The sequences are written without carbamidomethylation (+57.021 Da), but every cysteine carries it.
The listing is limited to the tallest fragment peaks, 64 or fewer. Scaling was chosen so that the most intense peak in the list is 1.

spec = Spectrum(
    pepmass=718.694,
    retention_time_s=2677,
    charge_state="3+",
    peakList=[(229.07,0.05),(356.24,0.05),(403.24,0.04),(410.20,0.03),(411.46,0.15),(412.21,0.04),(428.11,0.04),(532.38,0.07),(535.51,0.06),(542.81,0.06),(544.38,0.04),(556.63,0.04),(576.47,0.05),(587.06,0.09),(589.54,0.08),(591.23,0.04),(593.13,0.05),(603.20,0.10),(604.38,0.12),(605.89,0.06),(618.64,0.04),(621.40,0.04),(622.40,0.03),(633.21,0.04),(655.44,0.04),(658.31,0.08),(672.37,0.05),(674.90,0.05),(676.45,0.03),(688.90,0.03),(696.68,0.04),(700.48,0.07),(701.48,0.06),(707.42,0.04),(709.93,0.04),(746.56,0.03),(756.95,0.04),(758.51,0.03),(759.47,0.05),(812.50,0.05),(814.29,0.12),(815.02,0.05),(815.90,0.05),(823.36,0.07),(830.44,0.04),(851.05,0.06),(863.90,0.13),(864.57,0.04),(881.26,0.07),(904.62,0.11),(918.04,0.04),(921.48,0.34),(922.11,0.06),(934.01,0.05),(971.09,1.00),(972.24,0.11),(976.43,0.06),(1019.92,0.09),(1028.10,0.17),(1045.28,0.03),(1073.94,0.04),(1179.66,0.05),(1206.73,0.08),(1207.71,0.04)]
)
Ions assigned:
y6	676.45
y12^2+	707.42
y13^2+ +V	756.95
y14^2+ +D	814.29
y15^2+ +V	863.90
y16^2+ +D	921.48
y17^2+ +V	971.09
y18^2+ +N	1028.10
b16^2+	904.62
b12^2+ or y6-H2O	658.31
Likeliest peptide: VNVDVDVDAMKEYITDISK 99%
Modified residues: none
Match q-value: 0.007
Organism: Anaerotignum neopropionicum
Measured neutral mass: 2153.060 Da
Order not shown by the fragments: D8-Y13, I14-D16, I17-K19

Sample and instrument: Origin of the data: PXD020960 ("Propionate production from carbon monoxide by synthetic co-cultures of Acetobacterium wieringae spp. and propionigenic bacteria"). Species in the dataset: Acetobacterium wieringae and Anaerotignum neopropionicum DSM 3847. Experimental condition: strain: Acetobacterium wieringae strain JM + Anaerotignum neopropionicum DSM 3847; material: cell pellet; treatment: carbon monoxide with 20 mM acetate; medium: basal medium with 1 mM formate, 0.1 g/L yeast extract, 20 mM acetate, CO/N2/CO2 (50:30:20) headspace; time: day 4; extract: SDS lysate, in-gel trypsin digest; fraction: gel slice 2. Protease: trypsin. Spectra were acquired by CID fragmentation; the instrument was LTQ Orbitrap. Fragment masses are of low resolution, good to about 0.5 m/z.